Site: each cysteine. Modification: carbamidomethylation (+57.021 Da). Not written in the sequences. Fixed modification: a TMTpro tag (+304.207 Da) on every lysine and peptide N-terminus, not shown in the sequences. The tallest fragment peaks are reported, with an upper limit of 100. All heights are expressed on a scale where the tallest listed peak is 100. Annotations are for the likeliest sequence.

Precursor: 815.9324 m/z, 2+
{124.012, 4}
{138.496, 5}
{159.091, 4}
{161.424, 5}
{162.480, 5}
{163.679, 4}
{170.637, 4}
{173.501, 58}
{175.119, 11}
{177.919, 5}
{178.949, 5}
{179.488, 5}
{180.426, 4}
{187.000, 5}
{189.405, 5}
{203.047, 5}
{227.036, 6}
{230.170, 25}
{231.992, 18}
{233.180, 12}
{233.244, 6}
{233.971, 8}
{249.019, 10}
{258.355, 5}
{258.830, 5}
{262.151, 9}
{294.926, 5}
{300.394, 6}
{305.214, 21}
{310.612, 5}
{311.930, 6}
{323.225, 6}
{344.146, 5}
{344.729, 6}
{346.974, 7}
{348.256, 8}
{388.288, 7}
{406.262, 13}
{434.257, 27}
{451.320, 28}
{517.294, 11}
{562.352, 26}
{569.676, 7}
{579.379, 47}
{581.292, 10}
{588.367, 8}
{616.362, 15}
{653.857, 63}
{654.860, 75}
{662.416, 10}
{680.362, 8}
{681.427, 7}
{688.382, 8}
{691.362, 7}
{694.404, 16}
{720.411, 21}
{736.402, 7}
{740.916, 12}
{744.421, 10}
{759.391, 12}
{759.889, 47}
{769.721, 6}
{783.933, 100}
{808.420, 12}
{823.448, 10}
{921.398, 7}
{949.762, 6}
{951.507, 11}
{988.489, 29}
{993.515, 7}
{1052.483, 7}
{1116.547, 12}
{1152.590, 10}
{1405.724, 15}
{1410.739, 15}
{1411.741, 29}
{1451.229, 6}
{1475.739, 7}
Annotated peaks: y_1 451.32 | y_2 579.38 | y_3 694.40 | y_4 823.45 | y_5 951.51 | b_1 434.26 | b_2 581.29 | b_3 680.36 | b_4 808.42 | b_6 1052.48 | y_2-NH3 562.35 | b_2-CH4SO 517.29 | b_3-CH4SO 616.36 | b_4-CH4SO 744.42 | b_6-CH4SO 988.49 | b_7-CH4SO 1116.55 | a_1 406.26 | p-CH4SO 2+ 783.93 | whole tag 305.21
Top hit: EM[Oxidation]VQEDQK
ID confidence: 99%
Other contenders: none
Chemical formula: C56[13C]14H117N13[15N]4O24S | Error: -1.6 ppm | Bonds covered: 7 of 7 | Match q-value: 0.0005 | Precursor neutral mass: 1629.850 Da

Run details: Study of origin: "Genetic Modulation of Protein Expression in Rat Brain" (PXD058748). The sample under study is from Rattus norvegicus. Conditions of this sample: material: whole brain. Proteolysis was carried out with trypsin. The instrument was Orbitrap Fusion, and the fragmentation method was HCD.